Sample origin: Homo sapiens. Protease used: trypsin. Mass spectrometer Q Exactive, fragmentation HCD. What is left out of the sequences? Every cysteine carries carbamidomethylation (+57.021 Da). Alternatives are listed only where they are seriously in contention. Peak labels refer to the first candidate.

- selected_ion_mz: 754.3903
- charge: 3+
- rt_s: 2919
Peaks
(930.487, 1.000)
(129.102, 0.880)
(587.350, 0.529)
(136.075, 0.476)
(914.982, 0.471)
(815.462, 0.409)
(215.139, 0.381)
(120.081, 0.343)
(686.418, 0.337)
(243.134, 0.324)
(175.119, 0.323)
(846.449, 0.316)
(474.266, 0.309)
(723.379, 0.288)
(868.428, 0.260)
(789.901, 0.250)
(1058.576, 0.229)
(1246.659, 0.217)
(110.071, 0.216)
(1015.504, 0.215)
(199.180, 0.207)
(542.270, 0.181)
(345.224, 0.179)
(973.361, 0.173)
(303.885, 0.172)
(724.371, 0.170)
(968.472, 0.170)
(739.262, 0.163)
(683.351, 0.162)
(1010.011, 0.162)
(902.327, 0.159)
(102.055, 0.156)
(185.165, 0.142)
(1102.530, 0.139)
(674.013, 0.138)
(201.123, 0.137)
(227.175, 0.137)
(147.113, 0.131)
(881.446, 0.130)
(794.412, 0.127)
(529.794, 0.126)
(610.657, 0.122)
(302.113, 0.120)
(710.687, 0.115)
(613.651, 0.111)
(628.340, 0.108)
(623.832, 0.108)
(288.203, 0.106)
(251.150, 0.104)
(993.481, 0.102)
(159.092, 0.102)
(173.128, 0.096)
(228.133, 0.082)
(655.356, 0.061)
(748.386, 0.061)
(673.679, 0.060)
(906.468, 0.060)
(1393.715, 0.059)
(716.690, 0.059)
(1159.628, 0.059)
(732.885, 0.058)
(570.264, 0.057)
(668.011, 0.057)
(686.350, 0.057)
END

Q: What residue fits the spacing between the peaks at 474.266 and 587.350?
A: The match is leucine or isoleucine (L/I): gap 113.084, residue mass 113.084.

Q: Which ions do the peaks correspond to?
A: immonium E at 102.055, immonium H at 110.071, immonium F at 120.081, immonium W at 159.092, y1 at 175.119, a2 at 215.139, int. LN at 228.133, b2 at 243.134, int. HL at 251.150, y3 at 345.224, y4 at 474.266, y9(2+) at 529.794, a4 at 542.270, b4 at 570.264, y5 at 587.350, y11(2+) at 623.832, a5 at 655.356, y17(3+) at 673.679, y17(3+) M+1 at 674.013, b5 at 683.351, y6 at 686.418, y18(3+) at 716.690, y13-NH3(2+) at 724.371, y13(2+) at 732.885, precursor-H2O(3+) at 748.386, y14(2+) at 789.901, y7 at 815.462, y15(2+) at 846.449, b7 at 868.428, y16-NH3(2+) at 906.468, y16(2+) at 914.982, y8 at 930.487, y17(2+) at 1010.011, b8 at 1015.504, y9 at 1058.576, b9 at 1102.530, y10 at 1159.628, y11 at 1246.659, y12 at 1393.715

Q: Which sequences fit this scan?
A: IEW(kyn)HLNAFSTKDEVIEAVR, probable